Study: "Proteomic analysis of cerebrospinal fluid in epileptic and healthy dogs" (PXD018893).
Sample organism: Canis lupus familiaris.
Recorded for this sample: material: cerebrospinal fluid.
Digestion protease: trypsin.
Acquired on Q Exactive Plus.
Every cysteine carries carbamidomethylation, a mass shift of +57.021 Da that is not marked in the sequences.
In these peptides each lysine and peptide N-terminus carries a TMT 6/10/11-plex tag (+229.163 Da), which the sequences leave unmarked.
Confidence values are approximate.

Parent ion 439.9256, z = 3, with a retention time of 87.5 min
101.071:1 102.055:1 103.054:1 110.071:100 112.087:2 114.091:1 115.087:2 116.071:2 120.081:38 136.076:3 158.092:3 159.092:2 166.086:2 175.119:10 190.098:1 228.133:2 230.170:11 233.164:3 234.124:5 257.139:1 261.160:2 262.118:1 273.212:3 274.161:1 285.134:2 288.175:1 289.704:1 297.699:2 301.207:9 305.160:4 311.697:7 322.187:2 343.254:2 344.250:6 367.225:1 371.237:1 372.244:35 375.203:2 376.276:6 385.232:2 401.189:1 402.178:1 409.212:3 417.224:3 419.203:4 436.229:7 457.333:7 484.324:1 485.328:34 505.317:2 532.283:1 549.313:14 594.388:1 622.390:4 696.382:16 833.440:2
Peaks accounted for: 175.119 y1+ +R | 322.187 y2+ +F | 436.229 y3+ +N | 549.313 y4+ +L | 696.382 y5+ +F | 833.440 y6+ +H | 417.224 y6++ | 301.207 b1+ +A | 372.244 b2+ +A | 485.328 b3+ +L | 622.390 b4+ +H | 311.697 b4++ | 385.232 b5++ +F | 158.092 y1-NH3+ | 305.160 y2-NH3+ | 419.203 y3-NH3+ | 532.283 y4-NH3+ | 273.212 a1+ | 344.250 a2+ | 457.333 a3+ | 594.388 a4+ | 228.133 int. LN | 233.164 int. FL-CO | 234.124 int. NF-CO | 257.139 int. HF-CO | 261.160 int. FL | 262.118 int. NF | 285.134 int. HF | 375.203 int. FLN | 110.071 imm(H) | 112.087 imm(R-NH3) | 120.081 imm(F) | 230.170 intact tag
Leading candidate: AALHFLNFR (confident, 99%)
Mods: only the fixed ones | Elemental formula: C60[13C]4H97N16[15N]O13 | Precursor mass error: -0.5 ppm | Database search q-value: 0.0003 | Residues whose order the peaks leave open: none